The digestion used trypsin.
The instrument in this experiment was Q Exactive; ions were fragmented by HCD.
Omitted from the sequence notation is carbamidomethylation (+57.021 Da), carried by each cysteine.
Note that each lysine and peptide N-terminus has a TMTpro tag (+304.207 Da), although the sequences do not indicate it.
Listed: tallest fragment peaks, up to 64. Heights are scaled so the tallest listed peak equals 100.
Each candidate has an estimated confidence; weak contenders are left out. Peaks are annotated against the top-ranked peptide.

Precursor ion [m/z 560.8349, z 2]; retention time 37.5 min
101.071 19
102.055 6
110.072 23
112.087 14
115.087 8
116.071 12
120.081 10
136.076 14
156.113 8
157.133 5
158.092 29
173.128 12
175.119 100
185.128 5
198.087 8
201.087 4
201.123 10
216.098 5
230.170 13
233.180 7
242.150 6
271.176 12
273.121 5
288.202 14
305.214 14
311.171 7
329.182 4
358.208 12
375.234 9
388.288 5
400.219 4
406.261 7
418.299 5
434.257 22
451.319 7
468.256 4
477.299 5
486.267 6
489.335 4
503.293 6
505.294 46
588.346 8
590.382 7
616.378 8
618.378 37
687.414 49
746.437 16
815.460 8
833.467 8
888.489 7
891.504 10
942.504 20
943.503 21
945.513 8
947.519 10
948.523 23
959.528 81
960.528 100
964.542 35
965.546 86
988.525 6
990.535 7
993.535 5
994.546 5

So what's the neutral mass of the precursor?
It comes to 1119.655 Da, via (m/z − 1.00728) × 2.

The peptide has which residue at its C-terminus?
That is arginine (R).

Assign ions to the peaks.
101.071 imm. Q | 102.055 imm. E | 112.087 imm. R-NH3 | 158.092 y1-NH3 | 175.119 y1 | 271.176 y2-NH3 | 288.202 y2 | 305.214 whole tag | 311.171 int(LQS-H2O) | 329.182 int(LQS) | 358.208 y3-NH3 | 375.234 y3 | 400.219 int(ALQS) | 406.261 a1 | 434.257 b1 | 477.299 a2 | 486.267 y4-NH3 | 503.293 y4 | 505.294 b2 | 590.382 a3 | 616.378 y5 | 618.378 b3 | 687.414 y6 | 746.437 b4 | 815.460 b5-H2O | 833.467 b5

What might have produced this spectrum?
EALQSLR - confident

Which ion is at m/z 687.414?
Ion: y6. m/z: 687.414. Corresponds to the last 6 residues (ALQSLR), charge 1+.